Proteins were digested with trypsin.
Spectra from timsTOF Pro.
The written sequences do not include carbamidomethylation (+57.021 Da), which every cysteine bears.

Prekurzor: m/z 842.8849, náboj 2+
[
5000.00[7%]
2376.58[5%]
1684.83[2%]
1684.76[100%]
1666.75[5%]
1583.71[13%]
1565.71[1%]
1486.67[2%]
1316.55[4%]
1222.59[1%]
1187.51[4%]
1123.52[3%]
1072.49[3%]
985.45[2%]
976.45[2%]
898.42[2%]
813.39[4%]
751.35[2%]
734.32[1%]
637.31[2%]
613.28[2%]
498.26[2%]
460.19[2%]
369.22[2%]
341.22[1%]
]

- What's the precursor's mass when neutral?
  Taking the proton mass 1.00728 off the m/z and then multiplying by 2 gives 1683.755 Da.

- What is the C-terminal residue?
  It is arginine (R).

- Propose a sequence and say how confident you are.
  1) TPGLEDSSFNFWER (prob. 99%)

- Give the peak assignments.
  341.22 a4+
369.22 b4+
498.26 b5+
613.28 b6+
637.31 y4+
751.35 y5+
898.42 y6+
985.45 y7+
1072.49 y8+
1187.51 y9+
1316.55 y10+
1486.67 y12+
1565.71 y13-H2O+
1583.71 y13+
1684.76 p+

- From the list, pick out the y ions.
  y4, y5, y6, y7, y8, y9, y10, y12 and y13.